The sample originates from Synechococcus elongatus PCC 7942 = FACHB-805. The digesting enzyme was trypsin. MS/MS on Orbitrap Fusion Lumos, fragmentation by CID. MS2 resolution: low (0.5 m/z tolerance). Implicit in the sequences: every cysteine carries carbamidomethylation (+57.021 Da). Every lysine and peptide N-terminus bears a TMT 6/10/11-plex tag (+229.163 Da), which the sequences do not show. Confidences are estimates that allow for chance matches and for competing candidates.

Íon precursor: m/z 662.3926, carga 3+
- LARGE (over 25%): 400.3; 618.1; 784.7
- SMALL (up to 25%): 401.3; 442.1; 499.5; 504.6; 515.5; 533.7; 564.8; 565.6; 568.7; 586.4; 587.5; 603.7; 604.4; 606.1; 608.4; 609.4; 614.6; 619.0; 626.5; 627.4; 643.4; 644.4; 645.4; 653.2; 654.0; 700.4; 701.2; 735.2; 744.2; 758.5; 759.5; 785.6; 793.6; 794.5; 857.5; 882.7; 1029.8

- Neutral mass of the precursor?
  Multiplying (m/z − 1.00728) by 3 gives a neutral mass of 1984.156 Da.

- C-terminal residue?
  Arginine (R).

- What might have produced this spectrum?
  IVDLVLFVVDGSVPAGR
Certainty: 0.99

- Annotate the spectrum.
  400.3 is y4, 499.5 is y5, 586.4 is y6, 643.4 is y7, 758.5 is y8, 857.5 is y9, 882.7 is b6, 1029.8 is b7, 515.5 is b7^2, 564.8 is b8^2, 614.6 is b9^2, 700.4 is b11^2, 744.2 is b12^2, 793.6 is b13^2, 735.2 is b12-H2O^2, 784.7 is b13-H2O^2, 401.3 is y4+i, 587.5 is y6+i, 759.5 is y8+i

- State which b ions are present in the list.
  b6, b7, b8, b9, b11, b12 and b13.

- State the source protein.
  GTPase Era (era, Q31RX7), residues 96 to 112.

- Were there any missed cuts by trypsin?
  No, none.

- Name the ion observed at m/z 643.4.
  For m/z 643.4, the assignment is y7: the last 7 residues (GSVPAGR), charge 1+.